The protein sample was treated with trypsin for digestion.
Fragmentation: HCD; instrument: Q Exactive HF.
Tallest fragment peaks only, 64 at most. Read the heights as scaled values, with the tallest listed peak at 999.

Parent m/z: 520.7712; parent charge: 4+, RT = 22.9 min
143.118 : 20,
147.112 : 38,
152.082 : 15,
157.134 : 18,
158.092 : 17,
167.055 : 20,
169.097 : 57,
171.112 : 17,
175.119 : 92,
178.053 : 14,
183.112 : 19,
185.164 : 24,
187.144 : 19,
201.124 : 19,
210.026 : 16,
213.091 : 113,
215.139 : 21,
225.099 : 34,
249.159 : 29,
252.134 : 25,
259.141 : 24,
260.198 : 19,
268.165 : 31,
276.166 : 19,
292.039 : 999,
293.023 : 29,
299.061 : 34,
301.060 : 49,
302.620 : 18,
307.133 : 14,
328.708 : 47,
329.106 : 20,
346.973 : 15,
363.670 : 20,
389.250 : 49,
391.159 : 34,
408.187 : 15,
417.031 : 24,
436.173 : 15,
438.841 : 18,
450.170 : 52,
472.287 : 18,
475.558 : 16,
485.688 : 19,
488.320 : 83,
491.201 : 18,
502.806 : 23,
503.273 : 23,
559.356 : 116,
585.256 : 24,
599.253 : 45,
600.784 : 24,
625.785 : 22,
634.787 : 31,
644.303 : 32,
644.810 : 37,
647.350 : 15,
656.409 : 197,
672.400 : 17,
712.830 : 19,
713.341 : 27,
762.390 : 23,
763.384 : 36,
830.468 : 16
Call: HSHAGELEALGGVKPAVLTR and a calcium ion in place of two protons (+37.947 Da), position not fixed by the fragments
Confidence in the match: 0.90
Assigned peaks:
m/z 158.092: y1-NH3+
m/z 175.119: y1+
m/z 225.099: b2+
m/z 259.141: y2-NH3+
m/z 268.165: int PAV
m/z 276.166: y2+
m/z 328.708: y6++
m/z 329.106: b6++
m/z 389.250: y3+
m/z 450.170: b8++
m/z 475.558: b14+++
m/z 485.688: b9++
m/z 488.320: y4+
m/z 559.356: y5+
m/z 599.253: b12++
m/z 656.409: y6+
m/z 712.830: b14++